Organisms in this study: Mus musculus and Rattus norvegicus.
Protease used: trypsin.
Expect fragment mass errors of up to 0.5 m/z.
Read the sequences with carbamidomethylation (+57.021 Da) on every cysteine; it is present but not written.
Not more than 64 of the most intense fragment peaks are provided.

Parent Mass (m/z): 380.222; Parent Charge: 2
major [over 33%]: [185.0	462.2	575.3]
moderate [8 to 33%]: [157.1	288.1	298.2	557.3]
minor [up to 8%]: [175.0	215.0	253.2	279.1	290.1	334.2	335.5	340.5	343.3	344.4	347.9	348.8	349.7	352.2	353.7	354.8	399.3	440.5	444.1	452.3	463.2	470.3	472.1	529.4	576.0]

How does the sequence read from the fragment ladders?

The neutral mass calculated from the precursor m/z 380.222 and charge 2+ is 758.429 Da.

The y series is read from the C-terminus and starts from water plus a proton (19.018):
y1 175.0: +156.0 = R
y2 290.1: +115.1 = D
y4 462.2: +172.1 = maybe A + T, or D + G; order not shown
y5 575.3: +113.1 = L/I
From the last y ion to the intact peptide (MH+): 184.1 = maybe A + L/I, or P + S; order not shown

b series, N-terminal residue first, counted from a proton (1.007):
b2 185.0: +184.0 = maybe A + L/I, or P + S; order not shown
b3 298.2: +113.2 = L/I
b4 399.3: +101.1 = T
b5 470.3: +71.0 = A
Mass difference, last b ion to MH+ minus H2O: 271.1 = maybe D + R; order not shown

These singly charged ions give only part of the sequence: [184.0 Da]LTADR. L is written for L/I.

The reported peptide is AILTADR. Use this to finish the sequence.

- AI: calculated 184.121, observed 184.0
Total: 758.429 Da calculated, 758.429 Da from the precursor.

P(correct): 0.99
Assignments: 175.0 = y1, 290.1 = y2, 462.2 = y4, 575.3 = y5, 288.1 = y5^2, 185.0 = b2, 298.2 = b3, 399.3 = b4, 470.3 = b5, 279.1 = y5-H2O^2, 157.1 = a2 or y1-H2O, 557.3 = y5-H2O or a6, 463.2 = y4 M+1